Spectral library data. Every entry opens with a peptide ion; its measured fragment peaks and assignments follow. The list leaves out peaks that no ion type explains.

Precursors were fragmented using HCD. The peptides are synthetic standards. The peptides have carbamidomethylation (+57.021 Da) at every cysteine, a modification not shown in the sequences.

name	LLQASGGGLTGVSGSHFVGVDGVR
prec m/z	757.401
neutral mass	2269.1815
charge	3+
m/z | height | label
101.071 | 15 | imm. Q
175.119 | 9 | y1
199.181 | 39 | a2
200.103 | 8 | int QA
227.176 | 25 | b2
242.151 | 8 | int LQ
331.208 | 16 | y3
355.235 | 36 | b3
426.272 | 12 | b4
446.235 | 6 | y4
513.299 | 5 | b5
602.327 | 15 | y6
608.813 | 13 | y12(2+)
658.342 | 11 | y13(2+)
682.013 | 14 | y22(3+)
686.851 | 21 | y14(2+)
701.387 | 15 | y7
737.378 | 37 | y15(2+)
751.386 | 6 | precursor-H2O(3+)
793.926 | 9 | y16(2+)
822.436 | 18 | y17(2+)
848.464 | 8 | y8
850.938 | 24 | y18(2+)
870.941 | 5 | y19-NH3(2+)
879.451 | 75 | y19(2+)
913.955 | 8 | y20-H2O(2+)
922.968 | 100 | y20(2+)
949.469 | 9 | y21-H2O(2+)
958.486 | 95 | y21(2+)
1013.513 | 5 | y22-H2O(2+)
1014.001 | 41 | y22-NH3(2+)
1022.519 | 33 | y22(2+)
1129.568 | 5 | y11
1216.597 | 12 | y12
1372.691 | 6 | y14
Conf.: 0.99

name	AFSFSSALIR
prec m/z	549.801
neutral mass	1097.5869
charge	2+
m/z | height | label
120.081 | 55 | imm. F
175.119 | 9 | y1
191.118 | 98 | a2
207.113 | 21 | int FS-CO
217.097 | 2 | int FS-H2O
219.113 | 43 | b2
235.108 | 13 | int FS
271.176 | 2 | y2-NH3
288.134 | 15 | b3-H2O
288.202 | 5 | y2
304.129 | 2 | int SFS-H2O
306.145 | 16 | b3
314.693 | 1 | y6-H2O(2+)
322.139 | 2 | int SFS
359.194 | 1 | int SSAL
384.262 | 1 | y3-NH3
388.226 | 2 | y7-H2O(2+)
397.236 | 1 | y7(2+)
401.287 | 6 | y3
431.743 | 22 | y8-H2O(2+)
435.202 | 2 | b4-H2O
472.326 | 10 | y4
505.278 | 5 | y9-H2O(2+)
540.796 | 3 | precursor-H2O(2+)
559.357 | 24 | y5
628.379 | 2 | y6-H2O
646.389 | 65 | y6
793.458 | 32 | y7
862.479 | 5 | y8-H2O
880.489 | 100 | y8
1027.553 | 1 | y9
Conf.: 0.99